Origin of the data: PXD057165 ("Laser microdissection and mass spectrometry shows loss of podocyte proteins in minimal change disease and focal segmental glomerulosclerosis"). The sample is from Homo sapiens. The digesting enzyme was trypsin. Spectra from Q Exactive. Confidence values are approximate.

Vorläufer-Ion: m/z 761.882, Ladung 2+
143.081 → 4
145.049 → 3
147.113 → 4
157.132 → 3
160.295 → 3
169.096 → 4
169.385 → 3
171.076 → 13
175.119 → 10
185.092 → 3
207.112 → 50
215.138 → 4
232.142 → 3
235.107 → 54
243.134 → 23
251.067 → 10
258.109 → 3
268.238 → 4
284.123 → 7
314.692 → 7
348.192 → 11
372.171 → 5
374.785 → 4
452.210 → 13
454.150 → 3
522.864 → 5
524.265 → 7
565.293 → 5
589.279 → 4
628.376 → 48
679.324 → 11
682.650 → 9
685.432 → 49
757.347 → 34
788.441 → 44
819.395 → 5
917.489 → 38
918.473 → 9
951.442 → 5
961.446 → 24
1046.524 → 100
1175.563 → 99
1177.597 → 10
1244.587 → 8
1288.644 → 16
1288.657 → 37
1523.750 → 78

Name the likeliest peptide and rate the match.
AYLEEECPATLRK, 0.99

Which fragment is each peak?
147.11 (y1) | 685.43 (y6) | 788.44 (y7) | 917.49 (y8) | 1046.52 (y9) | 1175.56 (y10) | 1288.66 (y11) | 235.11 (b2) | 348.19 (b3) | 207.11 (a2) | 169.10 (internal PA) | 215.14 (internal TL) | 243.13 (internal LE)